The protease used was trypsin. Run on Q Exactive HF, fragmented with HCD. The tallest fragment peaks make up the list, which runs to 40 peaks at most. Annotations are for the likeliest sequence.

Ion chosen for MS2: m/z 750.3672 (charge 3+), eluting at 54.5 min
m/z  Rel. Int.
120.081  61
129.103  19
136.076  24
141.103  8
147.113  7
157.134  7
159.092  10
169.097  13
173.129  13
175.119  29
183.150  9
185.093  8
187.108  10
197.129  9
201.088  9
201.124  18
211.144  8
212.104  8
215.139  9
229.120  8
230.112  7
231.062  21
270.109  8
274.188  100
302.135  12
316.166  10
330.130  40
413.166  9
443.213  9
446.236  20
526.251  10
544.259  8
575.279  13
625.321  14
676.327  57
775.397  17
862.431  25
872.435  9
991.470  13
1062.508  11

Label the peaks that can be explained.
120.081 imm F, 141.103 PA-CO internal, 169.097 PA internal, 173.129 TV-CO internal, 175.119 y1, 187.108 SV internal, 197.129 IT-H2O internal, 201.088 AE internal, 201.124 TV internal, 212.104 QT-H2O internal, 215.139 IT internal, 230.112 QT internal, 231.062 b2, 274.188 y2, 302.135 a3, 316.166 PAF internal, 330.130 b3, 443.213 b4, 446.236 y4, 526.251 b5-H2O, 544.259 b5, 575.279 y5, 625.321 b6-H2O, 676.327 y6, 775.397 y7, 862.431 y8, 872.435 b8, 991.470 y9, 1062.508 y10

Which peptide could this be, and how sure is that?
N(+0.98)DVITVQTPAFAESVTEGDVR
Match confidence: 98%